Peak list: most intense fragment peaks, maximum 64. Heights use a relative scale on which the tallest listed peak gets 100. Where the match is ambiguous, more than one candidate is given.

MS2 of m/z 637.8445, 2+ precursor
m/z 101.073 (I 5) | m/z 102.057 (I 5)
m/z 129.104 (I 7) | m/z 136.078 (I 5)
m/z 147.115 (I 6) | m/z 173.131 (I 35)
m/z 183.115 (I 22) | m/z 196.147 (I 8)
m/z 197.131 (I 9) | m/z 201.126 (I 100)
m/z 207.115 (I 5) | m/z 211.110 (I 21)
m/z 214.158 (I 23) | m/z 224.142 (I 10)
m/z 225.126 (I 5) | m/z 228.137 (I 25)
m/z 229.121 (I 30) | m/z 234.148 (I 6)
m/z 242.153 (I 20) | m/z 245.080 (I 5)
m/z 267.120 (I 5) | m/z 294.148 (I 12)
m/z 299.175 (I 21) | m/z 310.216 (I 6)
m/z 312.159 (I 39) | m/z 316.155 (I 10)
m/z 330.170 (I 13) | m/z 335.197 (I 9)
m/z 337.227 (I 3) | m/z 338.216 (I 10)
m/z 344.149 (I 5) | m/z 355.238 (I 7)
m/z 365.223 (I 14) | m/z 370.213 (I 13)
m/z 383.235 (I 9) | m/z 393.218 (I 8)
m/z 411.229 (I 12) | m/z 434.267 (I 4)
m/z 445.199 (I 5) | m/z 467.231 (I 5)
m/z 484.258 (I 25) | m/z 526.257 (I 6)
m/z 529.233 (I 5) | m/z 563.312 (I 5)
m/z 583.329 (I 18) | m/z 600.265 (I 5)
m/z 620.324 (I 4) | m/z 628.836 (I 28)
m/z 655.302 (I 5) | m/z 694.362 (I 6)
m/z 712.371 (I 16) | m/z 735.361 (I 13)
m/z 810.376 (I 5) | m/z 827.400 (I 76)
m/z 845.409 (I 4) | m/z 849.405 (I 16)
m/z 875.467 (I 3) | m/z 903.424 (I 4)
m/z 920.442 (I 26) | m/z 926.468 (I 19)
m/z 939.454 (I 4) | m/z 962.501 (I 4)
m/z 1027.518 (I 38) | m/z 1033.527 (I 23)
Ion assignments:
147.12	y1 +K
234.15	y2 +S
335.20	y3 +T
434.27	y4 +V
563.31	y5 +E
735.36	y7 +GD
849.41	y8 +N
920.44	y9 +A
1033.53	y10 +I
242.15	b2 +QL
355.24	b3 +I
712.37	b7
129.10	y1-H2O
903.42	y9-NH3
224.14	b2-H2O
225.13	b2-NH3
337.23	b3-H2O
694.36	b7-H2O
101.07	a1
214.16	a2
628.84	precursor-H2O++
299.18	internal IAN
312.16	internal EVT-H2O
330.17	internal EVT
344.15	internal DEV
445.20	internal DEVT
102.06	Imm-E
Rank 1: QLIANGDEVTSK
ID confidence: 0.99
Other candidates: none
Modifications: none
Precursor error: +18.1 ppm
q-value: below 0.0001
Order not fixed by the main ion series: Q1-L2, G6-D7

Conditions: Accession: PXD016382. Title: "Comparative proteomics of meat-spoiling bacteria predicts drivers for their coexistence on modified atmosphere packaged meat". The protease used was trypsin. The instrument was Q Exactive HF-X, and the fragmentation method was HCD.